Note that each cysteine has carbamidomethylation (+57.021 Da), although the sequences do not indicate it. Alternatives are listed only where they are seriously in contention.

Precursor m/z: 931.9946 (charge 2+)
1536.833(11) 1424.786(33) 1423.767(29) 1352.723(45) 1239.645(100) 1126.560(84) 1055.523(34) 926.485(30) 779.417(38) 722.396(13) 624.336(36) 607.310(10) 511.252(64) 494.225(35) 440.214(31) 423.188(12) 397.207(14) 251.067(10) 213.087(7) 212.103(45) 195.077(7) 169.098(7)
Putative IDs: {"NPDLAIIAEFGPEHLAR": "very high"}
Molecular formula: C84H131N23O25
Calculated mass: 1861.9686 Da
Error: +3.2 ppm
Explained intensity: 91%
Bond coverage: 9 of 16
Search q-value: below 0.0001
Observed mass: 1861.975 Da
Order taken from the database: N1-P2, D3-L4, P12-R17
Peak labels:
b2-NH3 195.077
b2 212.103
PD internal 213.087
PDLA internal 397.207
b4-NH3 423.188
b4 440.214
b5-NH3 494.225
b5 511.252
b6-NH3 607.310
b6 624.336
y6 722.396
y7 779.417
y8 926.485
y9 1055.523
y10 1126.560
y11 1239.645
y12 1352.723
y13 1423.767

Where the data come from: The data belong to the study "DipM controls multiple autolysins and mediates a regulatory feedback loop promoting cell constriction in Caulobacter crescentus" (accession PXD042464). The sample was prepared from Caulobacter vibrioides. The study maps protein interaction partners of the cell-division regulator DipM and its autolysin targets in Caulobacter crescentus by crosslinking co-immunoprecipitation and mass spectrometry. These runs belong to the SdpA-FLAG bait experiment, in which the FLAG-tagged lytic transglycosylase SdpA is compared with an untagged SdpA control strain. Sample conditions: strain: NA1000 derivative; material: cells; extract: anti-FLAG co-immunoprecipitation after formaldehyde crosslinking. For digestion, trypsin was used. For these measurements the instrument was Q Exactive Plus and fragmentation was done by HCD.